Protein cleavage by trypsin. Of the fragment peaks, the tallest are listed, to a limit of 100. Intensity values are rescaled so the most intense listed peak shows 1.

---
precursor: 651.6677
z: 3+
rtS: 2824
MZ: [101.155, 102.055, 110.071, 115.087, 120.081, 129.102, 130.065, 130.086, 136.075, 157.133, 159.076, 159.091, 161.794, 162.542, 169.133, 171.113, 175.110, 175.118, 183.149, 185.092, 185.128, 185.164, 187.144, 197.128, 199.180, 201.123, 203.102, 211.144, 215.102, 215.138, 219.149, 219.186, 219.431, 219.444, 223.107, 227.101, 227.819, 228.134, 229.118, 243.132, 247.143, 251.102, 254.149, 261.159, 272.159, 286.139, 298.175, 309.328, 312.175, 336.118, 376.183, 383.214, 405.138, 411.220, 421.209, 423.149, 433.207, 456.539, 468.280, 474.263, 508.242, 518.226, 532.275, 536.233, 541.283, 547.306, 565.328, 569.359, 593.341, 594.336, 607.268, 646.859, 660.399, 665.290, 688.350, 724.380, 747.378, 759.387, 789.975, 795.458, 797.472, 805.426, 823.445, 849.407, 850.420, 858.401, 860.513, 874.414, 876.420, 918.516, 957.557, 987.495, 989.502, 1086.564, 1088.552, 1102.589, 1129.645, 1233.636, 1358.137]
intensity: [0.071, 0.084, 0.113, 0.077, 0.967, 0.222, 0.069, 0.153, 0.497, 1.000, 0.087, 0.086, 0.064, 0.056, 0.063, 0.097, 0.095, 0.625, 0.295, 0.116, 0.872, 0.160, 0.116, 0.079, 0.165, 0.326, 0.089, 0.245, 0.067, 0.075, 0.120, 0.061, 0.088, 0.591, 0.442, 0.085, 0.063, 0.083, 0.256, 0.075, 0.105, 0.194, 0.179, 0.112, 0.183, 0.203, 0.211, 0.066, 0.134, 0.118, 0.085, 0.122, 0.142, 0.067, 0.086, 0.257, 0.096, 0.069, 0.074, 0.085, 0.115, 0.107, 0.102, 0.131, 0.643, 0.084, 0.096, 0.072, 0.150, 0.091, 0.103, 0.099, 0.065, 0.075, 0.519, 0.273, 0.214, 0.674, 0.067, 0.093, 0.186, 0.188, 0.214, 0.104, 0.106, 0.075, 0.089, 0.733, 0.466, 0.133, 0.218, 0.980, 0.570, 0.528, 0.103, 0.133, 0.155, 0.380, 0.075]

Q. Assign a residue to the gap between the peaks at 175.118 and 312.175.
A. Measured gap 137.057 versus residue mass 137.059: a match to histidine (H).

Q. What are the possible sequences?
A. LASYGDIFVLDAFGTAHR
Confidence in the match: 99%

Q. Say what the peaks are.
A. 110.071 immonium H, 120.081 immonium F, 136.075 immonium Y, 157.133 a2, 159.076 int. AS, 175.118 y1, 185.128 b2, 201.123 int. DI-CO, 219.149 int. FV-CO, 223.107 int. SY-CO, 229.118 int. DI, 247.143 int. FV, 251.102 int. SY, 254.149 b3-H2O, 261.159 int. IF, 272.159 b3, 286.139 int. GDI, 312.175 y2, 336.118 int. YGD, 376.183 int. DIF, 383.214 y3, 423.149 int. SYGD, 433.207 int. GDIF, 541.283 y5, 607.268 b6, 688.350 y6, 759.387 y7, 849.407 b8-H2O, 874.414 y8, 876.420 y16-NH3 2+, 987.495 y9, 1086.564 y10, 1233.636 y11

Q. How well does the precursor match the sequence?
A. The m/z should be 651.6670 in theory, so the error is +1.1 ppm.

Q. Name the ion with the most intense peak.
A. m/z 157.133, ion a2, the first 2 residues (LA), charge 1+, minus CO.

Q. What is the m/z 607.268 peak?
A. That peak, m/z 607.268, is b6: the first 6 residues (LASYGD), charge 1+.

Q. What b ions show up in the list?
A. b2, b3 and b6.